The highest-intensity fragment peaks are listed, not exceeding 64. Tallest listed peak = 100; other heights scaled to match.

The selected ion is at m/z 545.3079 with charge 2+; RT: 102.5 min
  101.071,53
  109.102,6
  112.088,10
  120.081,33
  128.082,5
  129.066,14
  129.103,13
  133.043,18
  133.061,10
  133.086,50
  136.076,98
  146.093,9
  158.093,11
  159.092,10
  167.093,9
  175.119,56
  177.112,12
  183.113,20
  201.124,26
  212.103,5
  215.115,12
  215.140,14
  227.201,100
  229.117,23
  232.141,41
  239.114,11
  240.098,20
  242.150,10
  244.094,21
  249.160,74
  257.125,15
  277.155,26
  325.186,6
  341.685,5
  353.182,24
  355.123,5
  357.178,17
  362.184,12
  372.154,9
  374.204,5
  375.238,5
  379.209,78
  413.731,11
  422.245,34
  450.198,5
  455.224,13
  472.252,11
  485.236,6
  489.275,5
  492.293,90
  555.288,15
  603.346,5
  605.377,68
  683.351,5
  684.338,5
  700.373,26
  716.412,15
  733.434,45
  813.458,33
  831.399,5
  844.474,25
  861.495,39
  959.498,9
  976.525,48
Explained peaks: 175.119 (y1), 232.141 (y2), 379.209 (y3), 492.293 (y4), 605.377 (y5), 733.434 (y6), 861.495 (y7), 976.525 (y8), 229.117 (b2), 357.178 (b3), 485.236 (b4), 158.093 (y1-NH3), 215.115 (y2-NH3), 362.184 (y3-NH3), 716.412 (y6-NH3), 844.474 (y7-NH3), 959.498 (y8-NH3), 201.124 (a2), 242.150 (int. QL), 244.094 (int. DQ), 257.125 (int. QQ), 372.154 (int. DQQ), 101.071 (immonium Q), 112.088 (immonium R-NH3), 120.081 (immonium F)
Candidate: LDQQLLFGR
Conf.: firm
Monoisotopic mass: 1088.5978 Da; Precursor mass error: +3.1 ppm; Backbone bonds with an ion: 8 of 8; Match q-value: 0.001; Cleavage: one end was not made by the enzyme

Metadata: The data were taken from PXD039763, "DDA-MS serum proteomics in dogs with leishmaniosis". Sample species: Canis lupus familiaris. Sample conditions: material: serum; extract: SCX elution 100 mM NH4HCO3. Protein cleavage by trypsin. Spectra were acquired on Q Exactive.